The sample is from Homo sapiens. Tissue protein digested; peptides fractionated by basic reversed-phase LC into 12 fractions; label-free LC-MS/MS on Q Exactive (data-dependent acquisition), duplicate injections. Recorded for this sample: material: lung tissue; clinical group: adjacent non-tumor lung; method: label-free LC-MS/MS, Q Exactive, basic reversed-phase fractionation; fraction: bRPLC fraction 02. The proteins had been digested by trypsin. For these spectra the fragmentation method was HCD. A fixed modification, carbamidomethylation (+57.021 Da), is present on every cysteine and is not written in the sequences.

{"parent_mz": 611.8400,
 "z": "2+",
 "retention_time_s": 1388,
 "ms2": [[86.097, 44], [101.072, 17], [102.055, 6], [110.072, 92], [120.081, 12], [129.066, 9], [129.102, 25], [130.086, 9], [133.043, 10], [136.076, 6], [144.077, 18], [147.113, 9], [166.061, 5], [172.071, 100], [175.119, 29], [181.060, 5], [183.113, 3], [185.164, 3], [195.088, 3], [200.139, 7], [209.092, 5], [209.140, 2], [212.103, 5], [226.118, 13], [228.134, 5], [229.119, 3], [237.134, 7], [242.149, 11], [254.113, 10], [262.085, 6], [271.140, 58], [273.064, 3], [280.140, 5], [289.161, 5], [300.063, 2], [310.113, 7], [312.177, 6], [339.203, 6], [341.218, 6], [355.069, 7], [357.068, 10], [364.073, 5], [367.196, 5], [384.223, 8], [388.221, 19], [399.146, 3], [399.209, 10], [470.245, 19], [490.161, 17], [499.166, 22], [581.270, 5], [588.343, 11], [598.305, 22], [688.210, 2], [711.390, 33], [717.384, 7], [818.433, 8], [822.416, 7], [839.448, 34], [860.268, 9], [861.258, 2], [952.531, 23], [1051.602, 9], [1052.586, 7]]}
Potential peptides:
  (carb)-QVLQLQASHR - 90%
Source protein: Ribosome-binding protein 1 (RRBP1, Q9P2E9)
Organism: Homo sapiens
Precursor neutral mass: 1221.665 Da
Ion assignments: 175.119 -> y1 | 312.177 -> y2 | 399.209 -> y3 | 470.245 -> y4 | 598.305 -> y5 | 711.390 -> y6 | 839.448 -> y7 | 952.531 -> y8 | 1051.602 -> y9 | 172.071 -> b1 | 271.140 -> b2 | 384.223 -> b3 | 822.416 -> y7-NH3 | 254.113 -> b2-NH3 | 367.196 -> b3-NH3 | 144.077 -> a1 | 242.149 -> internal-LQ | 341.218 -> internal-VLQ | 86.097 -> imm(L/I) | 101.072 -> imm(Q) | 110.072 -> imm(H)